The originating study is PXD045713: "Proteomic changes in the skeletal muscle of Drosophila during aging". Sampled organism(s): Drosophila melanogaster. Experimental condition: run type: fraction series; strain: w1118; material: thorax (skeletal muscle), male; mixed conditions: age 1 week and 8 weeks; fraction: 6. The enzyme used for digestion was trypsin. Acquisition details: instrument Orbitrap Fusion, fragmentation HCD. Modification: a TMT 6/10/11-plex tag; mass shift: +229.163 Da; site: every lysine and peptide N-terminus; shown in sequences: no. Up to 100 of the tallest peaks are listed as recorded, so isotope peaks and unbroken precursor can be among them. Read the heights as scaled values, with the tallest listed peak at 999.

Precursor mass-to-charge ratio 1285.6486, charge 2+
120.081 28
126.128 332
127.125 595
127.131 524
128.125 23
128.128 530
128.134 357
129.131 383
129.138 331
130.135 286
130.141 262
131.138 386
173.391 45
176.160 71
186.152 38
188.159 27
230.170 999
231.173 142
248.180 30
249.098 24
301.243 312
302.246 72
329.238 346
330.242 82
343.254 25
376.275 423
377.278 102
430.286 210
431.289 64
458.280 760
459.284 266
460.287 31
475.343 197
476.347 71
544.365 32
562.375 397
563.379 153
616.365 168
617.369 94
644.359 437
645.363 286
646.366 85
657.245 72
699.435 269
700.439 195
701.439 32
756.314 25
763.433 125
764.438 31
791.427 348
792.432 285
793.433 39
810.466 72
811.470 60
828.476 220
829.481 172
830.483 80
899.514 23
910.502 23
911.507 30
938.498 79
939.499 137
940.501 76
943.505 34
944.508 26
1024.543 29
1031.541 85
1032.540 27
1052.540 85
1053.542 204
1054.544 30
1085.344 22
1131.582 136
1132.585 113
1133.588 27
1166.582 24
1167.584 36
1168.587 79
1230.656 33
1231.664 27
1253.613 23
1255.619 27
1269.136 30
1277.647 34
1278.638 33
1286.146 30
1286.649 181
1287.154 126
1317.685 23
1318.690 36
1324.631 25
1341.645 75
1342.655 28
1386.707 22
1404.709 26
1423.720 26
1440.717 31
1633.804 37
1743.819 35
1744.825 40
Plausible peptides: {"VEWFFNNSSVTSDEHSVK": "99%"}
Monoisotopic mass: 2569.2855 Da
Intensity explained: 87%
Bond coverage: 16 of 17
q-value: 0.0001
From protein: Bent, isoform F (bt, D1YSG0)
Location: 3531-3548
Organism: Drosophila melanogaster
Stretches of unproven order: T11-S12
Annotated peaks:
230.17 tag ion
458.28 b2
127.13 reporter ion
128.13 reporter ion
127.13 reporter ion
644.36 b3
376.28 y1
562.38 y3
131.14 reporter ion
129.13 reporter ion
128.13 reporter ion
791.43 b4
329.24 b1
126.13 reporter ion
129.14 reporter ion
301.24 a1
130.14 reporter ion
645.36 b3 M+1
792.43 b4 M+1
699.44 y4
459.28 b2 M+1
130.14 reporter ion
828.48 y5
430.29 a2
475.34 y2
700.44 y4 M+1
829.48 y5 M+1
616.37 a3
563.38 y3 M+1
231.17 tag ion M+1
1131.58 y8
763.43 a4
1132.59 y8 M+1
377.28 y1 M+1
617.37 a3 M+1
1052.54 b6
646.37 b3 M+2
330.24 b1 M+1
830.48 y5 M+2
938.50 b5
810.47 y5-H2O
302.25 a1 M+1
476.35 y2 M+1
431.29 a2 M+1
811.47 y5-H2O M+1
793.43 b4 M+2
1318.69 y10 M+1
943.51 y6
1230.66 y9
701.44 y4 M+2
544.37 y3-H2O
460.29 b2 M+2
764.44 a4 M+1
1024.54 a6
120.08 Imm-F
1231.66 y9 M+1
1133.59 y8 M+2
944.51 y6 M+1
1404.71 y11
1166.58 b7
1253.61 b8
128.13 reporter ion
1317.69 y10
910.50 a5
1386.71 y11-H2O